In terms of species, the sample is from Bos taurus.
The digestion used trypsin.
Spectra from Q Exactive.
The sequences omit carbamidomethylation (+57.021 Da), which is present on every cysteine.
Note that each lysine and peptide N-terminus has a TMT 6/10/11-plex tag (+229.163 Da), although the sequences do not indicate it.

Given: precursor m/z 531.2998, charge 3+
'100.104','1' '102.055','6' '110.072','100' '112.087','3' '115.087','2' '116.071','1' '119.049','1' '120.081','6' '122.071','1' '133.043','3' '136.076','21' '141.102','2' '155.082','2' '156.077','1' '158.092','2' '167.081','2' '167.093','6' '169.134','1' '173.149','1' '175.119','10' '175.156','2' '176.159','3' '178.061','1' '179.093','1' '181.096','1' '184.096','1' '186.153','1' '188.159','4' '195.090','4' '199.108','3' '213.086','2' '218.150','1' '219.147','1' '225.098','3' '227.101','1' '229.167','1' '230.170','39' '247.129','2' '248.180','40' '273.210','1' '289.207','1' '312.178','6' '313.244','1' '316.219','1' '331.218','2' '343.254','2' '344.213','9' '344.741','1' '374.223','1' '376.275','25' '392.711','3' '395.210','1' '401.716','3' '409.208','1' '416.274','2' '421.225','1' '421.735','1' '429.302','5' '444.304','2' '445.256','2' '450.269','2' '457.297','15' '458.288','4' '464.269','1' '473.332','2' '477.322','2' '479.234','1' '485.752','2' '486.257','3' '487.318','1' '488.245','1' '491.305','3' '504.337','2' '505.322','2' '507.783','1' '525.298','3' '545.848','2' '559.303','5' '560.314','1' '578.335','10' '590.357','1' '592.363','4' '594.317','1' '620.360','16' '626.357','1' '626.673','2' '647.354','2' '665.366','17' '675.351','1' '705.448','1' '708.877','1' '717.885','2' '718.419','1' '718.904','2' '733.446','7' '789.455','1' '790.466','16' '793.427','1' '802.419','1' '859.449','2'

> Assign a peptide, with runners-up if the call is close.
- NLYLGHSSDK, very high

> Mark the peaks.
110.072 -> H immonium, 136.076 -> Y immonium, 225.098 -> HS internal, 230.170 -> cleaved tag, 316.219 -> a1, 344.213 -> b1, 376.275 -> y1, 392.711 -> y5-H2O²⁺, 401.716 -> y5²⁺, 421.225 -> y6-H2O²⁺, 429.302 -> a2, 457.297 -> b2, 464.269 -> b6²⁺, 491.305 -> y2, 507.783 -> b7²⁺, 525.298 -> parent-H2O³⁺, 578.335 -> y3, 592.363 -> a3, 620.360 -> b3, 647.354 -> y4-H2O, 665.366 -> y4, 705.448 -> a4, 733.446 -> b4, 790.466 -> b5, 802.419 -> y5, 859.449 -> y6

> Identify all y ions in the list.
y1, y2, y3, y4, y5 and y6.

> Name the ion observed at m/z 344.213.
The peak at m/z 344.213 comes from b1, that is, the first residue (N), charge 1+.

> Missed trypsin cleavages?
No site was missed.